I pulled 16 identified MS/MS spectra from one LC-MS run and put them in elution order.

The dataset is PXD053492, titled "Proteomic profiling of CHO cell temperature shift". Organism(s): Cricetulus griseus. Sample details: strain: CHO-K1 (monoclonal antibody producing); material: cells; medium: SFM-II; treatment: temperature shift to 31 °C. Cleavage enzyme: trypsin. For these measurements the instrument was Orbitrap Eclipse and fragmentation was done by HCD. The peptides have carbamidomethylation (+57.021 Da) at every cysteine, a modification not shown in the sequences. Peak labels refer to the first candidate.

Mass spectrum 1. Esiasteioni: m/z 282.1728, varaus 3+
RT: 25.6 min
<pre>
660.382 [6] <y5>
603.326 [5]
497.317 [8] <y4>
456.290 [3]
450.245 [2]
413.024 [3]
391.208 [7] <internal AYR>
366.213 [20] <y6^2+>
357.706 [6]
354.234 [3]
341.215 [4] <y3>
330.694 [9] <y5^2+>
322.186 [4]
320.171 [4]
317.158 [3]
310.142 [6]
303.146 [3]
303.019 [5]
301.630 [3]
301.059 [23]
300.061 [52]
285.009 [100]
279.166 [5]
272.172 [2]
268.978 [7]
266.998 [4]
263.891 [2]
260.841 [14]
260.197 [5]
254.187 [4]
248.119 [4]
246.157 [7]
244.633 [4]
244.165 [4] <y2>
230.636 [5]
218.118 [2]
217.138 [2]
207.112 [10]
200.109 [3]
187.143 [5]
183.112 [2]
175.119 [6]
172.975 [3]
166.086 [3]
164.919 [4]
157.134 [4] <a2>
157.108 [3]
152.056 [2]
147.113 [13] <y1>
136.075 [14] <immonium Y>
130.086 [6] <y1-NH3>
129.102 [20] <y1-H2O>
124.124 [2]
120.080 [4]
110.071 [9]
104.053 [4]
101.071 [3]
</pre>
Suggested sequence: LAYRPPK
Assignment confidence: secure
Competing matches: none
Mass error: -0.1 ppm
Matched intensity: 25%

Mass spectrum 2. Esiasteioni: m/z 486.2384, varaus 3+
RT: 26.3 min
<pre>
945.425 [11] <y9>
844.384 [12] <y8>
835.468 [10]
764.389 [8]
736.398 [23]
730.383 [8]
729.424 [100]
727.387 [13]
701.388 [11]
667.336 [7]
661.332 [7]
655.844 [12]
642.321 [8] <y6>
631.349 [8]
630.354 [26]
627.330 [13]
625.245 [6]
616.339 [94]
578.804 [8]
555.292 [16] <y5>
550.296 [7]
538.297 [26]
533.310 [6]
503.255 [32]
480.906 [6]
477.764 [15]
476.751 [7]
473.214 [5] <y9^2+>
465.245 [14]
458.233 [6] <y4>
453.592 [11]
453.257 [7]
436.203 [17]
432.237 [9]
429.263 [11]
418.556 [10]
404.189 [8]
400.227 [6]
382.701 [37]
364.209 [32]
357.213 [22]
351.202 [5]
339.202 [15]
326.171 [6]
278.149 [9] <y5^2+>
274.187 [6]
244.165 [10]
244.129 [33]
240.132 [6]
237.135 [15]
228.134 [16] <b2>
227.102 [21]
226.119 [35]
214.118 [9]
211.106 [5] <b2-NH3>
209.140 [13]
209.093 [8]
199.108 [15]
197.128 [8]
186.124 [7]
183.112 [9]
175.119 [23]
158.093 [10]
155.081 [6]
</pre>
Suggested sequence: LNVNATDSSPSSHK
Assignment confidence: probable
Competing matches: none
Mass error: -1.4 ppm
Matched intensity: 9%

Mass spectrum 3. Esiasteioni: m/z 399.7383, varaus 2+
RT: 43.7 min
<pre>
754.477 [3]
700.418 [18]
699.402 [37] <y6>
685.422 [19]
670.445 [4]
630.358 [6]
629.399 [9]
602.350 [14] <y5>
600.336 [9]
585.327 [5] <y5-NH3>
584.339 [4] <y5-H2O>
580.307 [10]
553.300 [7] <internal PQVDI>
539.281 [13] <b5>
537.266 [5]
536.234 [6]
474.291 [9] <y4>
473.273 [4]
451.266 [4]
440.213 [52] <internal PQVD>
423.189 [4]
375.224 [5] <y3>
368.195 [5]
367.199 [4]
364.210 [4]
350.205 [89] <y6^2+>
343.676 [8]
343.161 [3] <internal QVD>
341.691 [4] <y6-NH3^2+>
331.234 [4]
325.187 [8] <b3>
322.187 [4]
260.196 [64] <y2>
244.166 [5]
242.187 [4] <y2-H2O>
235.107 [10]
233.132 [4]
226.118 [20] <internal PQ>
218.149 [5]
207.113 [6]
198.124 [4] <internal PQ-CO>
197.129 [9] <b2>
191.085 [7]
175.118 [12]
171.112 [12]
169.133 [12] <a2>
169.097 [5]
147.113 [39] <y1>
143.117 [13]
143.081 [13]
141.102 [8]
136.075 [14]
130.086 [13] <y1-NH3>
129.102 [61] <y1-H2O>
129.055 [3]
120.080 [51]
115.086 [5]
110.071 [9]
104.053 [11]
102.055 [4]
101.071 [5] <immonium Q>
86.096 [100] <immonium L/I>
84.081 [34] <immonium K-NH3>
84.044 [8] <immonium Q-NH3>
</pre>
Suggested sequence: VPQVDIK
Assignment confidence: secure
Competing matches: none
Mass error: -3.3 ppm
Matched intensity: 65%

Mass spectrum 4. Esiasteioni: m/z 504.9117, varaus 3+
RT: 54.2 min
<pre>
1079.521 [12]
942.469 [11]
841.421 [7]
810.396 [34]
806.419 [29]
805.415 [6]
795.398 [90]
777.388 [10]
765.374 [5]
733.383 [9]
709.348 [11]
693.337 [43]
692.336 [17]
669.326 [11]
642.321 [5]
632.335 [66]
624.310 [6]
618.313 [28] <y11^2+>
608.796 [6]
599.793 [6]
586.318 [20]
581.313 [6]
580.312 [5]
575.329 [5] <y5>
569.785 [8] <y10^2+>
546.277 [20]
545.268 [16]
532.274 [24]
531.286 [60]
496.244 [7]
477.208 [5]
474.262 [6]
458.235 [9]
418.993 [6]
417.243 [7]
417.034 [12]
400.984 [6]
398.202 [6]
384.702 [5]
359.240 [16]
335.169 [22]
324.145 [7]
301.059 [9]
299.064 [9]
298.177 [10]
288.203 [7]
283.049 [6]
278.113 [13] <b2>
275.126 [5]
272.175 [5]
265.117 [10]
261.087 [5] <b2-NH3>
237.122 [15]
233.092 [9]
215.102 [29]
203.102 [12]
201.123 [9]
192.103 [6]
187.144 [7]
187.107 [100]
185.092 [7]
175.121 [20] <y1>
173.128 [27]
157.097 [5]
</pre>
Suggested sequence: YNPPDHDVVVMAR
Assignment confidence: probable
Competing matches: none
Mass error: -3.8 ppm
Matched intensity: 8%

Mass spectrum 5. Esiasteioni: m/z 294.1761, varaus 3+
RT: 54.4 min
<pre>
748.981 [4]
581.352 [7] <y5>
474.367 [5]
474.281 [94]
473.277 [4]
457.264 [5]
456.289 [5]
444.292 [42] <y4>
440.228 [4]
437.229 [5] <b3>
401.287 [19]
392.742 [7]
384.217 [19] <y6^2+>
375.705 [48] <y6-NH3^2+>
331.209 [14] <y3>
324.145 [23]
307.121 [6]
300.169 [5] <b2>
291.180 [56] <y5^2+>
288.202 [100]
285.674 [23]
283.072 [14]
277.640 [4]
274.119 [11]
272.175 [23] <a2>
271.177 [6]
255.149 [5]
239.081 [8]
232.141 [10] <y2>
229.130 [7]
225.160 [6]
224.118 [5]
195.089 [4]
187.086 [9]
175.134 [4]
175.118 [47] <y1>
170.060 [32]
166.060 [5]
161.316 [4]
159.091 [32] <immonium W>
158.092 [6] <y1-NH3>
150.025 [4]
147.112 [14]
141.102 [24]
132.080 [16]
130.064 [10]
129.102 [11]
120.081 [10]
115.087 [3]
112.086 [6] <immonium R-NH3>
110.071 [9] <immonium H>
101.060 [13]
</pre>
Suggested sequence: LWHLVGR
Assignment confidence: secure
Competing matches: none
Mass error: -1.6 ppm
Matched intensity: 39%

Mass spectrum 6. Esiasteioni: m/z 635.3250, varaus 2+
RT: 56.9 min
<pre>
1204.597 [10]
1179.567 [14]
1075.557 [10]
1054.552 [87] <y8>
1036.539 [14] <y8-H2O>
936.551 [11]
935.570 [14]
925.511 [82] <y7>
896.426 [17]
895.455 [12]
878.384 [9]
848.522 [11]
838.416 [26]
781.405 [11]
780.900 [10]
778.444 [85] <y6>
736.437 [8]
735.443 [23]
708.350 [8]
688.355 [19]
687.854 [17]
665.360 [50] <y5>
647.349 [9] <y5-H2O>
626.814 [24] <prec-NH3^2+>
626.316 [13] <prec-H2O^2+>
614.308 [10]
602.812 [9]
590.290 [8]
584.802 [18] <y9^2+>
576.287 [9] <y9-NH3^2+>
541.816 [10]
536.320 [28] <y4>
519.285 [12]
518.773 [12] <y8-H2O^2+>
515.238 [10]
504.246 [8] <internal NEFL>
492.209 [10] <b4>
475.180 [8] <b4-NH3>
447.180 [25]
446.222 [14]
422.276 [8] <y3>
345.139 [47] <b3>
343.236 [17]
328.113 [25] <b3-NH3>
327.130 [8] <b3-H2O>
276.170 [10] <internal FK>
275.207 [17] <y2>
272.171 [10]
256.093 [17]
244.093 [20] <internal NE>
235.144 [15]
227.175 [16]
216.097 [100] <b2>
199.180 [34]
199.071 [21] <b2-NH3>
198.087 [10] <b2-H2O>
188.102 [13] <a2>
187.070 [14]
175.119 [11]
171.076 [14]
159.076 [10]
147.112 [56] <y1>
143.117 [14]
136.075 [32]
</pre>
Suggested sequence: TNEFLENFKK
Assignment confidence: secure
Competing matches: none
Mass error: -3.7 ppm
Matched intensity: 60%

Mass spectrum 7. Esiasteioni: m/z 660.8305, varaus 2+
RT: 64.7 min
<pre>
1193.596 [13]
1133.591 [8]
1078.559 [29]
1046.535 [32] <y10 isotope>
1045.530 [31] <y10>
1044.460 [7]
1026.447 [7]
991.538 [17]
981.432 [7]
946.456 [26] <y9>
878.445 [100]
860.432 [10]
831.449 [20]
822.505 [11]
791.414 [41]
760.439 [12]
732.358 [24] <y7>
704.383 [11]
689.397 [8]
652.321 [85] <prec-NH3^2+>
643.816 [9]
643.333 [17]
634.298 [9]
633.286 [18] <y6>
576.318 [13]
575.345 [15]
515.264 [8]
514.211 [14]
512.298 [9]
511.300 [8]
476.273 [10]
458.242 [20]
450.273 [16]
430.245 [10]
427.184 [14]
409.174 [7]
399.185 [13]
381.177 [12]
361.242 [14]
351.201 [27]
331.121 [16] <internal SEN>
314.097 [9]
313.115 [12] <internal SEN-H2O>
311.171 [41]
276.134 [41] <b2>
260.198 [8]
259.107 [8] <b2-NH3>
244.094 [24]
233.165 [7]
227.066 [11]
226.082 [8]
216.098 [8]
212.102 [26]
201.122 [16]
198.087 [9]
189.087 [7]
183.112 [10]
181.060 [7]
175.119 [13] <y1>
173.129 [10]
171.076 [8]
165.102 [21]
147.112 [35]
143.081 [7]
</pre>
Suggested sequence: FQVDVVSENAGR
Assignment confidence: probable
Competing matches: none
Mass error: -0.4 ppm
Matched intensity: 27%

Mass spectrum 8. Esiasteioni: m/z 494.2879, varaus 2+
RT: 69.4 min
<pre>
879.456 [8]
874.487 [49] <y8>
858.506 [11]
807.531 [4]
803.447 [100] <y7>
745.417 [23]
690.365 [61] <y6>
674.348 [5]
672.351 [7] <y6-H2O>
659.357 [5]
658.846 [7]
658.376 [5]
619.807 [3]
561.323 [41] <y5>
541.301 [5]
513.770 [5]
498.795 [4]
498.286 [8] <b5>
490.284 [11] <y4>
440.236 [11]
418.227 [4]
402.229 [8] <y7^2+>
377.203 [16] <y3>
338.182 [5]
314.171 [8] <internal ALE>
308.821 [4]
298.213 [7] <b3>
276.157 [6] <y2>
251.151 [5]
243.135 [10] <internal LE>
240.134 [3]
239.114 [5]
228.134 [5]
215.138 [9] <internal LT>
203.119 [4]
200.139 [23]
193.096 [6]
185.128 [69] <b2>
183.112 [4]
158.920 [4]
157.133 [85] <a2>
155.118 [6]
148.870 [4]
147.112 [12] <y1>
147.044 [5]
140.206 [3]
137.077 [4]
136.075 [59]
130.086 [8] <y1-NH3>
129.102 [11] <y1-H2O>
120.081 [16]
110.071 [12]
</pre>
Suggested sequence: LALEALTEK
Assignment confidence: secure
Competing matches: none
Mass error: -3.6 ppm
Matched intensity: 65%

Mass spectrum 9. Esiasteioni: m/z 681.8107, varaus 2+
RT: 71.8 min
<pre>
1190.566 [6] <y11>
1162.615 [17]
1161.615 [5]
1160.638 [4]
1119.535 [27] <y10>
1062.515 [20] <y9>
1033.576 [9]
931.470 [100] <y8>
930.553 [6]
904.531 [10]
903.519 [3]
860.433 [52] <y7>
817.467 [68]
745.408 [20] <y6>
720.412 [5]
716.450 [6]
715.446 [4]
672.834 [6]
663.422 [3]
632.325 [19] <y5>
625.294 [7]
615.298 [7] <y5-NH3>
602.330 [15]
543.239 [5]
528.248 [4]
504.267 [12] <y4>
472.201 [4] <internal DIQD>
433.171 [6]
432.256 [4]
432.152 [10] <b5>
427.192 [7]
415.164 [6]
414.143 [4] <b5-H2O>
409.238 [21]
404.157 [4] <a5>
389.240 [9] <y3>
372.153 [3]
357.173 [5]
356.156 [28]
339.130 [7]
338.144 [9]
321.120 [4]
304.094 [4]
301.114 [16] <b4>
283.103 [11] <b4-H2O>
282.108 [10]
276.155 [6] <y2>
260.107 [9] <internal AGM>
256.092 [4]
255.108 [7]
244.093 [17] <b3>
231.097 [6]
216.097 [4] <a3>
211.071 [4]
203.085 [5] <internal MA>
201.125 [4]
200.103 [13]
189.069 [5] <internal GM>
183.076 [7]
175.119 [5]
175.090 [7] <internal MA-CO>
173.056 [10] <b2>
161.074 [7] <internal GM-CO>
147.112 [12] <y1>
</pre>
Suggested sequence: GDAGMADIQDLEK
Assignment confidence: secure
Competing matches: none
Mass error: -4.7 ppm
Matched intensity: 54%
Another precursor seems to contribute: AQEESTGLLSGLR/2 at m/z 680.85, with y1 175.119, b2 200.103, y4 432.256, y7 715.446, y9 903.519, y11 1161.615

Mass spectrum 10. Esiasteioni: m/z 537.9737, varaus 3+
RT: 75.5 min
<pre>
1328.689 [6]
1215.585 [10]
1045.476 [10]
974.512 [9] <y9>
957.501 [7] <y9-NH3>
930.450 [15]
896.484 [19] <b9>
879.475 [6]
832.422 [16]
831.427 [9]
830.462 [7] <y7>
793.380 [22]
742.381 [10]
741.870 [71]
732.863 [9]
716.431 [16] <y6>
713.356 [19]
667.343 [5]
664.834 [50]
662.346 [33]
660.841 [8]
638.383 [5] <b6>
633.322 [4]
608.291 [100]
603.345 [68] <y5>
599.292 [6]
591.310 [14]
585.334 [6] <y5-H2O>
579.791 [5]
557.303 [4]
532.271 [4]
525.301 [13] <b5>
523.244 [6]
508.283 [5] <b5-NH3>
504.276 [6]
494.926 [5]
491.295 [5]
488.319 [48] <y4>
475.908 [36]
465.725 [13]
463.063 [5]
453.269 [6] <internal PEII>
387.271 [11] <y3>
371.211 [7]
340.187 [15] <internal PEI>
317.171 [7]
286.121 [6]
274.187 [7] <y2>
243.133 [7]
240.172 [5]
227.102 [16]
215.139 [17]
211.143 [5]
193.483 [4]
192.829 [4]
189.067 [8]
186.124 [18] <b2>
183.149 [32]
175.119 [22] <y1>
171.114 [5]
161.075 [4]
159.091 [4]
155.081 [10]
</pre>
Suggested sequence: GKPEIIGSNLDTLVR
Assignment confidence: secure
Competing matches: none
Mass error: +0.1 ppm
Matched intensity: 30%
Another precursor seems to contribute: MGPIGLDHMASSIER/3 at m/z 538.59, with b2 189.067, b3 286.121, y4 504.276, y5 591.310, y6 662.346, y8 930.450, y9 1045.476, y11 1215.585

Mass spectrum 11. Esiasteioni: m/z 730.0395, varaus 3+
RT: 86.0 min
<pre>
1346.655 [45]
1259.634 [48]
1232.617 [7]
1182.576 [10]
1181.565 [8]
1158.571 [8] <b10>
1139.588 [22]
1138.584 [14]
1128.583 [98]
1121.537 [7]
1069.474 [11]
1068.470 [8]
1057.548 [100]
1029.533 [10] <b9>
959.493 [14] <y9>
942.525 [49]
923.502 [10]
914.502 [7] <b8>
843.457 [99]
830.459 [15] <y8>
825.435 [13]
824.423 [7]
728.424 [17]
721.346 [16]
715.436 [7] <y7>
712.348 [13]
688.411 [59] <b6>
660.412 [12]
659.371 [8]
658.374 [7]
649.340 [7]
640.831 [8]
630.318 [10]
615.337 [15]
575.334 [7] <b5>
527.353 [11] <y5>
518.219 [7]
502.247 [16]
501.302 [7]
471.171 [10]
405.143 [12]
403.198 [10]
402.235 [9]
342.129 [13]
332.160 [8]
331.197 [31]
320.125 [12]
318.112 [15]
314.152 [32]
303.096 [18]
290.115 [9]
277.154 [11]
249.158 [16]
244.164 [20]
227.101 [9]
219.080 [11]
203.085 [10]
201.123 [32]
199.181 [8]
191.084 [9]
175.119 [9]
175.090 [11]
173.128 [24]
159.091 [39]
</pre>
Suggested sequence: RVTFALPEDEAEDTSPLAVK
Assignment confidence: probable
Competing matches: none
Mass error: -4.2 ppm
Matched intensity: 11%
Another precursor seems to contribute: ISMADVDLNVASPK/2 at m/z 730.37, with b2 201.123, y2 244.164, y3 331.197, b3 332.160, y4 402.235, b4 403.198, y5 501.302, y7 728.424, y8 843.457, y9 942.525, y10 1057.548, y11 1128.583, y13 1346.655

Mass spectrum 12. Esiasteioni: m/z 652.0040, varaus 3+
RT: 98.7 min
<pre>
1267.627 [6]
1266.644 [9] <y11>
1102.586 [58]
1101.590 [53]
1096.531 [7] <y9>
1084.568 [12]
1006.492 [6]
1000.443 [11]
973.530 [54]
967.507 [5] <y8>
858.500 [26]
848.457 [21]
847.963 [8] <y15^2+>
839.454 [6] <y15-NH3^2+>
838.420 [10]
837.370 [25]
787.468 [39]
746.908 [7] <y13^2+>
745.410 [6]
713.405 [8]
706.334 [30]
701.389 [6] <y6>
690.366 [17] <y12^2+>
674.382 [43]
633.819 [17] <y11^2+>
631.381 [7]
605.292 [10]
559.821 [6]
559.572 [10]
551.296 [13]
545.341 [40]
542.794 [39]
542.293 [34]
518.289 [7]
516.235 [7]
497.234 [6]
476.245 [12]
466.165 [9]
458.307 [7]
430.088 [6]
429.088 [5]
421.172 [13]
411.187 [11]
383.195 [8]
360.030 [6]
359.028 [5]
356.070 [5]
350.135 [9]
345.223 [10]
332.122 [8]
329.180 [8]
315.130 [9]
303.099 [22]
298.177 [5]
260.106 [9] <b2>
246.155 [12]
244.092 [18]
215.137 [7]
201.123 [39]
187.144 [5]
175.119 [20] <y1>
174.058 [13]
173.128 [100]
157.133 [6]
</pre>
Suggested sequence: VCTTLLGLEEHLNALDR
Assignment confidence: probable
Competing matches: none
Mass error: -4.5 ppm
Matched intensity: 10%
Another precursor seems to contribute: TVQDALESLVAR/2 at m/z 651.36, with b2 201.123, y2 246.155, b3 329.180, y3 345.223, y4 458.307, y5 545.341, y6 674.382, y7 787.468, y8 858.500, y9 973.530, y10 1101.590

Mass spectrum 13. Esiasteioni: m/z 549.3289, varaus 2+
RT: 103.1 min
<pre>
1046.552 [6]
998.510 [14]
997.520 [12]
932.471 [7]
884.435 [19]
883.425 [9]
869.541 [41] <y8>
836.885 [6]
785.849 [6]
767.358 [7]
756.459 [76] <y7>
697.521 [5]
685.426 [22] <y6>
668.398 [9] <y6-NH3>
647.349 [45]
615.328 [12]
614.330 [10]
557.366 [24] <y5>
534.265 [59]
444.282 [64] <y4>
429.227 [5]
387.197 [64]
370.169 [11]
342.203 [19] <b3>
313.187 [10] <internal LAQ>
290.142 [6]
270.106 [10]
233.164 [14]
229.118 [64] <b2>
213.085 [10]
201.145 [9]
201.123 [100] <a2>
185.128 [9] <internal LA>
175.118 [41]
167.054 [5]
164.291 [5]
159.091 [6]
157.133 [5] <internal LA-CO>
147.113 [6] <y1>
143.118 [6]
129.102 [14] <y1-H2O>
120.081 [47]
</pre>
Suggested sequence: DLLAQLPSLK
Assignment confidence: secure
Competing matches: none
Mass error: -5.4 ppm
Matched intensity: 50%
Another precursor seems to contribute: DKWLAPDGLIFPDR/3 at m/z 548.29, with y1 175.118, y3 387.197, y4 534.265, b5 614.330, y5 647.349, b8 883.425

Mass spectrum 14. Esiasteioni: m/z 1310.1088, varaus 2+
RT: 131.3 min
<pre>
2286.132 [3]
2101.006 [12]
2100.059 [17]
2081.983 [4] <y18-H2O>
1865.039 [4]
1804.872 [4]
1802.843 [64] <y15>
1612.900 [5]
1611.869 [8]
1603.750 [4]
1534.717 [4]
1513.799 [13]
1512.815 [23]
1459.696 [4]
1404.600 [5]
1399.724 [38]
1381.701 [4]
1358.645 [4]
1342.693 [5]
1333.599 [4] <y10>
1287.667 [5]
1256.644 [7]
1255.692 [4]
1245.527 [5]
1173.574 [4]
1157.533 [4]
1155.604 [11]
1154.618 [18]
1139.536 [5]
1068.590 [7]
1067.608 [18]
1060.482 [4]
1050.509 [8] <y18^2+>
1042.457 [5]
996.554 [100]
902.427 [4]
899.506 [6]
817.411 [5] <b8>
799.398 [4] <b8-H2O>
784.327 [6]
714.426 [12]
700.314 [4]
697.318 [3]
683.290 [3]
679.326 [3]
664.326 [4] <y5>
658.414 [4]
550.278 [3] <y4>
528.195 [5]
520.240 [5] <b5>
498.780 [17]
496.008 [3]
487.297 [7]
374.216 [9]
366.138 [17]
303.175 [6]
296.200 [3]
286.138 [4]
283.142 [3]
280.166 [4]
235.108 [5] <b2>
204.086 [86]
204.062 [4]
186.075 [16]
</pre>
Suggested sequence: YAVGEPTVPSTLAEEFTYNPFMR
Assignment confidence: probable
Competing matches: none
Mass error: -12.7 ppm
Matched intensity: 15%

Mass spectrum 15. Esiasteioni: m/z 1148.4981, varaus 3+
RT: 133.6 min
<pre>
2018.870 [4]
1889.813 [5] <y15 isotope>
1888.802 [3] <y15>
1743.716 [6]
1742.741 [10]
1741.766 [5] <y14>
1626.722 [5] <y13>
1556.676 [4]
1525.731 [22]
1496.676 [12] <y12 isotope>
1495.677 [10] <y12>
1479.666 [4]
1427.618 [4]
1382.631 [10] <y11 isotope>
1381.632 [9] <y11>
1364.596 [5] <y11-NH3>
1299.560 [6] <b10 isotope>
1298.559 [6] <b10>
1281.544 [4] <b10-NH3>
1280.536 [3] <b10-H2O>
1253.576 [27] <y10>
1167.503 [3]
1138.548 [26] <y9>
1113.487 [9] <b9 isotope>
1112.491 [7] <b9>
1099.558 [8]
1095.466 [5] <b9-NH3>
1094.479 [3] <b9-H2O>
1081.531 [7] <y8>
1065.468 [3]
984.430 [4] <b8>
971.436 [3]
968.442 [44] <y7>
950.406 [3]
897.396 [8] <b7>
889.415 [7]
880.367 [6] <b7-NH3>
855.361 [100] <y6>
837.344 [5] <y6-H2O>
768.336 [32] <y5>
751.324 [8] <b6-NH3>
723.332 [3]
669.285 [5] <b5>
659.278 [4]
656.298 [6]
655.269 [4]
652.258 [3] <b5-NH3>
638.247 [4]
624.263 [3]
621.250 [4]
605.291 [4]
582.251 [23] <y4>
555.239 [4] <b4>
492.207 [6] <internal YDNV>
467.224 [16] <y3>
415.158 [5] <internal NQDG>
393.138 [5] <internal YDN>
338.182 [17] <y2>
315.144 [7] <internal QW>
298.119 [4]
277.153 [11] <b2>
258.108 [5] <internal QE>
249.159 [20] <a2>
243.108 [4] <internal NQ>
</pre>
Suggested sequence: YIYDNVESQWQEFDMNQDGLISWDEYR
Assignment confidence: secure
Competing matches: none
Mass error: +0.0 ppm
Matched intensity: 81%

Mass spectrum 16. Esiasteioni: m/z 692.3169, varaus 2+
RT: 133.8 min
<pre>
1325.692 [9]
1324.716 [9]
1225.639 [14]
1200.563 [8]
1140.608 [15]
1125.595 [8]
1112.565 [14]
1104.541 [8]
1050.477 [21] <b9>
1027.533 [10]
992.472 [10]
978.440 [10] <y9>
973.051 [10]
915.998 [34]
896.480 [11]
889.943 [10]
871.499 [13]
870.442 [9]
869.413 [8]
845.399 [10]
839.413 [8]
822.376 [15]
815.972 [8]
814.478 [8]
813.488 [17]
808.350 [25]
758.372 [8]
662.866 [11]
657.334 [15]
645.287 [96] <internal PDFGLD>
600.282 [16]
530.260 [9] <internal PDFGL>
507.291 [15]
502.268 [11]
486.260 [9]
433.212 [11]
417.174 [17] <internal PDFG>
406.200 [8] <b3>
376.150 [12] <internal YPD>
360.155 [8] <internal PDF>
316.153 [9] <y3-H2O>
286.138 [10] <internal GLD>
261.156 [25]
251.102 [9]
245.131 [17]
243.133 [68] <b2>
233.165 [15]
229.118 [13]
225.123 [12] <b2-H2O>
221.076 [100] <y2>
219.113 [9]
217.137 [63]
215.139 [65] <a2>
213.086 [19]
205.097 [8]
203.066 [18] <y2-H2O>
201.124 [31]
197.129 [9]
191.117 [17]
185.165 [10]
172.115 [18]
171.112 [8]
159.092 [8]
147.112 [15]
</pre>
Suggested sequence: ELYPDFGLDLSD
Assignment confidence: probable
Competing matches: none
Mass error: -3.6 ppm
Matched intensity: 41%